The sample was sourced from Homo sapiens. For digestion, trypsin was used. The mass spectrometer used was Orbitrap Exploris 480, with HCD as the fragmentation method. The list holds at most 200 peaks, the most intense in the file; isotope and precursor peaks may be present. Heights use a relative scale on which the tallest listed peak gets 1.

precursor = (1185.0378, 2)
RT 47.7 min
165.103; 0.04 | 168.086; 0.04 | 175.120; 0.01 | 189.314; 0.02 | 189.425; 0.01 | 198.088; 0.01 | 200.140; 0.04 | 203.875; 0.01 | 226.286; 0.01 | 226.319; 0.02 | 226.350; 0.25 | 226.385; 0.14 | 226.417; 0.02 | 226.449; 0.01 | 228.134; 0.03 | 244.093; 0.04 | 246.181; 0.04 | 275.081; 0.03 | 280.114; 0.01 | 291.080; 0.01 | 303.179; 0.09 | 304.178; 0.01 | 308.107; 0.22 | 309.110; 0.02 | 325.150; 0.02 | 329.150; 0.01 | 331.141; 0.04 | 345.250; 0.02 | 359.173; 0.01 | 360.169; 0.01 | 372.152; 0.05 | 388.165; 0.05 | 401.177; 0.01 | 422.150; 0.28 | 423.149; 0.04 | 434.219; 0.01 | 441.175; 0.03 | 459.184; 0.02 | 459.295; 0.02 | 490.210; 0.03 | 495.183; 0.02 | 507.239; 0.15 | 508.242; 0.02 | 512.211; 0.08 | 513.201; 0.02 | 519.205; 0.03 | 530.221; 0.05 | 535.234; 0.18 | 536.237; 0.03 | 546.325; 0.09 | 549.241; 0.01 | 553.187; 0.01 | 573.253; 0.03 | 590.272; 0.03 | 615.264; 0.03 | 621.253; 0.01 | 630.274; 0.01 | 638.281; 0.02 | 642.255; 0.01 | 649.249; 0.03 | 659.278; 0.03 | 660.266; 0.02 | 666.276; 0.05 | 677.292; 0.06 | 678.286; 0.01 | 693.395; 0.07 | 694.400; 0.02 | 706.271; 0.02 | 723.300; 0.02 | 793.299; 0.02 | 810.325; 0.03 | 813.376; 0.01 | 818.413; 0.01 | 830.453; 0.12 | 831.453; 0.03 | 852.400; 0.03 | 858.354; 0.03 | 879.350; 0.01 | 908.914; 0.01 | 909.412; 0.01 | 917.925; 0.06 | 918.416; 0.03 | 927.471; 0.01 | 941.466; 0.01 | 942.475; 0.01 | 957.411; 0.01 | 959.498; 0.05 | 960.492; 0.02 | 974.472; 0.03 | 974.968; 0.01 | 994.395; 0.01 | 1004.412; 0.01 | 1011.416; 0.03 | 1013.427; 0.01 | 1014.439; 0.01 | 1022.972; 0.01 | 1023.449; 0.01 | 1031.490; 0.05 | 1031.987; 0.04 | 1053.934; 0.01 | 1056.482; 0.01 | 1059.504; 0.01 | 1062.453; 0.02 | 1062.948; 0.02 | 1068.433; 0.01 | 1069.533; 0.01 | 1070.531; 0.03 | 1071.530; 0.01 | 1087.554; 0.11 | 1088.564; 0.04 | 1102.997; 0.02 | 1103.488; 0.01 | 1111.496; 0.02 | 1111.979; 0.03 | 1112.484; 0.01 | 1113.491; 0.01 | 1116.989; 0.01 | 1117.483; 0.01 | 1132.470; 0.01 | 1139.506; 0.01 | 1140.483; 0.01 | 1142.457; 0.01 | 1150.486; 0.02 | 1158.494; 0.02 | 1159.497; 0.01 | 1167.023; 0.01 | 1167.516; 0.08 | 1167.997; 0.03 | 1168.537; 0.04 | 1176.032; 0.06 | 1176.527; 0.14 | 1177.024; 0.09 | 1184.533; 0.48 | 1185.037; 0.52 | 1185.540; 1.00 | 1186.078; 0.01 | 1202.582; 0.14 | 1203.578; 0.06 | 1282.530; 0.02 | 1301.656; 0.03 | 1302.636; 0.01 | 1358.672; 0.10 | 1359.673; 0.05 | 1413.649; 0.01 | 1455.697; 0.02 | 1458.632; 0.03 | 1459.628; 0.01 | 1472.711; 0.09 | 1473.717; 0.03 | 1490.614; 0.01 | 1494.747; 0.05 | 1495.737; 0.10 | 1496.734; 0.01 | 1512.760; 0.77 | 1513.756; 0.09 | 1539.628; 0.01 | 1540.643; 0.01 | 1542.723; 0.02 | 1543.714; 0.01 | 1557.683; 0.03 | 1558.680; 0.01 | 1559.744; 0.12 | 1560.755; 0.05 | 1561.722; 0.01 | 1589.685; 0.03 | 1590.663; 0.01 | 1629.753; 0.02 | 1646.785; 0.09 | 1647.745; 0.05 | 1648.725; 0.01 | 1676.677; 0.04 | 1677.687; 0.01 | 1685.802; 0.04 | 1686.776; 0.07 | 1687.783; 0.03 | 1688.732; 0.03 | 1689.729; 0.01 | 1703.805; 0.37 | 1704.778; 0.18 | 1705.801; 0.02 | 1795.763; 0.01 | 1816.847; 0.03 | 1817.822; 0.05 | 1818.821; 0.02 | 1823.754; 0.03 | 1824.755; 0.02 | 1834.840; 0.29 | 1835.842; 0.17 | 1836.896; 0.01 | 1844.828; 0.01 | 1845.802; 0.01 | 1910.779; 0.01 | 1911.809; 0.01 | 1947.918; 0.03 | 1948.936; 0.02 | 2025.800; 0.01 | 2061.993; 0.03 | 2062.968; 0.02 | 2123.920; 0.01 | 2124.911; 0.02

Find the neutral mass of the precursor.
2368.061 Da, which is the difference m/z − 1.00728 multiplied by 2.

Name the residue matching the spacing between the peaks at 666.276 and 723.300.
The interval measures 57.024 and matches glycine (G), residue mass 57.021.

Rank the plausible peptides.
FC[Carbamidomethyl]NIMGSSNGVDQEHFSNVVK (very strong)

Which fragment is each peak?
200.140 int NI-CO | 228.134 int NI | 244.093 int DQ | 246.181 y2 | 275.081 int C[Carbamidomethyl]N | 280.114 a2 | 308.107 b2 | 309.110 b2 13C | 345.250 y3 | 359.173 int NIM | 388.165 int C[Carbamidomethyl]NI | 422.150 b3 | 459.295 y4 | 507.239 a4 | 508.242 a4 13C | 519.205 int C[Carbamidomethyl]NIM | 535.234 b4 | 536.237 b4 13C | 546.325 y5 | 638.281 a5 | 649.249 b5-NH3 | 666.276 b5 | 693.395 y6 | 694.400 y6 13C | 706.271 b6-NH3 | 723.300 b6 | 793.299 b7-NH3 | 810.325 b7 | 830.453 y7 | 831.453 y7 13C | 852.400 y16++ | 879.350 b8-H2O | 908.914 y17-H2O++ | 909.412 y17-H2O++ 13C | 917.925 y17++ | 959.498 y8 | 974.472 y18++ | 974.968 y18++ 13C | 1004.412 b18-NH3++ | 1011.416 b9 | 1022.972 y19-NH3++ | 1031.490 y19++ | 1031.987 y19++ 13C | 1053.934 b19-NH3++ | 1062.453 b19++ | 1062.948 b19++ 13C | 1068.433 b10 | 1069.533 y9-H2O | 1070.531 y9-NH3 | 1071.530 y9-NH3 13C | 1087.554 y9 | 1088.564 y9 13C | 1111.496 y20++ | 1111.979 b20++ | 1112.484 b20++ 13C | 1176.032 precursor-H2O++ | 1176.527 precursor-NH3++ | 1177.024 precursor-NH3++ 13C | 1185.037 precursor++ | 1185.540 precursor++ 13C | 1202.582 y10 | 1203.578 y10 13C | 1282.530 b12 | 1301.656 y11 | 1358.672 y12 | 1359.673 y12 13C | 1455.697 y13-NH3 | 1472.711 y13 | 1473.717 y13 13C | 1539.628 b14 | 1540.643 b14 13C | 1542.723 y14-NH3 | 1543.714 y14-NH3 13C | 1559.744 y14 | 1560.755 y14 13C | 1629.753 y15-NH3 | 1646.785 y15 | 1676.677 b15 | 1677.687 b15 13C | 1685.802 y16-H2O | 1686.776 y16-NH3 | 1687.783 y16-NH3 13C | 1703.805 y16 | 1795.763 a16 | 1816.847 y17-H2O | 1817.822 y17-NH3 | 1818.821 y17-NH3 13C | 1823.754 b16 | 1824.755 b16 13C | 1834.840 y17 | 1835.842 y17 13C | 1910.779 b17 | 1947.918 y18 | 1948.936 y18 13C | 2061.993 y19

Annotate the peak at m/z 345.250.
For m/z 345.250, the assignment is y3: the last 3 residues (VVK), charge 1+.

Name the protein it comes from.
Tropomodulin-3 (TMOD3, Q9NYL9), residues 149 to 169.

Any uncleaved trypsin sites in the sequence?
Zero.

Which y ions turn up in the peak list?
y2, y3, y4, y5, y6, y7, y8, y9, y10, y11, y12, y13, y14, y15, y16, y17, y18, y19 and y20.